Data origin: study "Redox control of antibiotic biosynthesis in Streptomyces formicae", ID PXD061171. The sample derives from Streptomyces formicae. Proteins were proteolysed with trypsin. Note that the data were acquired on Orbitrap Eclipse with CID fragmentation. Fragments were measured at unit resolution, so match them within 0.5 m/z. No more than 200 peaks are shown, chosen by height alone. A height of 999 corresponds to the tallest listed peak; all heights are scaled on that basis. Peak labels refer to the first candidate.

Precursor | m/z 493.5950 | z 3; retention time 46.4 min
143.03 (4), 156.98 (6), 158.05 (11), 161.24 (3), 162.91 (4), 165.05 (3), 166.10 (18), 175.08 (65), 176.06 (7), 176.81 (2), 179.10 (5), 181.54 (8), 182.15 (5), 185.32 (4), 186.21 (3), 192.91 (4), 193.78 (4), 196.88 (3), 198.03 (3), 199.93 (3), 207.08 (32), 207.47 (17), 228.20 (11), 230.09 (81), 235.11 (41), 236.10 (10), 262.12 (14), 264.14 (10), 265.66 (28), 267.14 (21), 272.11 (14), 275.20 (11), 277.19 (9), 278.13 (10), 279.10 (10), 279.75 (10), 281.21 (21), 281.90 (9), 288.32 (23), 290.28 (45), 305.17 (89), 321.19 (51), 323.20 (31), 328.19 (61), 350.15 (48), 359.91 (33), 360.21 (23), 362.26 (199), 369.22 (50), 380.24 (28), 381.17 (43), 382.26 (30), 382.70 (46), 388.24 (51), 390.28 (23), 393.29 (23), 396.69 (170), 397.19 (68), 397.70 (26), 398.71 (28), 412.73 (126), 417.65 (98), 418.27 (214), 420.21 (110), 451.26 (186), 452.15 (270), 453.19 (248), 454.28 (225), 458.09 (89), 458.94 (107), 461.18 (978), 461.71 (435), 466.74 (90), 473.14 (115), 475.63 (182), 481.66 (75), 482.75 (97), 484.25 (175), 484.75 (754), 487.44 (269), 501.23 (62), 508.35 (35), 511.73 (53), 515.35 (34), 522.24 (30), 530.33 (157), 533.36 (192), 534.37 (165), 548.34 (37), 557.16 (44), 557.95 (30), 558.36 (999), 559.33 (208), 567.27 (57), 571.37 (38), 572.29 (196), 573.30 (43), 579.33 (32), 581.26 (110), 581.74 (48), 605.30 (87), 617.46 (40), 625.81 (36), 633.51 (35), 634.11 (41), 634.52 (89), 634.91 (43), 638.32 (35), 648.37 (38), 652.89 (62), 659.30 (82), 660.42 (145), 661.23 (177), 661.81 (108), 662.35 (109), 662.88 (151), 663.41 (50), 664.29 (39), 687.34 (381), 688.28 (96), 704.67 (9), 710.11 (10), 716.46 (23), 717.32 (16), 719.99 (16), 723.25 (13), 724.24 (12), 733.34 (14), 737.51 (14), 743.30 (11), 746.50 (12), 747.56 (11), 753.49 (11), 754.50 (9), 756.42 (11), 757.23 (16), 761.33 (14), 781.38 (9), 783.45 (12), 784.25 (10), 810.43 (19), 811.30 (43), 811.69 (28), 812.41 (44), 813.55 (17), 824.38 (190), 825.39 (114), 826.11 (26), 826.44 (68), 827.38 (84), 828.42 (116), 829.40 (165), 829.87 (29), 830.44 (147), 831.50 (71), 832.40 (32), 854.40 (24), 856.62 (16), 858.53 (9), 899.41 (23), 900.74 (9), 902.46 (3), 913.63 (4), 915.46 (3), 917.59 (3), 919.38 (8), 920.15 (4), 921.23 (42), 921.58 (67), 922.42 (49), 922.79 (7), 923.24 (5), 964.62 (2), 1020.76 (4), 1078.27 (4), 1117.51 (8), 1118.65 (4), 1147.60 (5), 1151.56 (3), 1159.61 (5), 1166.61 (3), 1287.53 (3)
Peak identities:
175.08	y1
501.23	y3
572.29	y4
687.34	y5
824.38	y6
412.73	y6(2+)
921.58	y7
461.18	y7(2+)
362.26	b1
558.36	b3
396.69	b5(2+)
571.37	b8(2+)
652.89	b9(2+)
321.19	y2-NH3
484.25	y3-NH3
530.33	a3
573.30	y4 13C
688.28	y5 13C
825.39	y6 13C
922.42	y7 13C
Peptide matches:
#1 [+304.2071]-GPVPHDAYYR [99%]
PTMs: a TMTpro tag on the N-terminus
Monoisotopic mass: 1477.7639 Da
Precursor error: -0.5 ppm
Matched intensity: 33%
Backbone bonds with an ion: 8 of 9
Source protein: D-alanyl-D-alanine carboxypeptidase (KY5_1375c, A0A291Q4E9)
Position in protein: 81-90
Taxon: Streptomyces formicae
Order taken from the database: P2-V3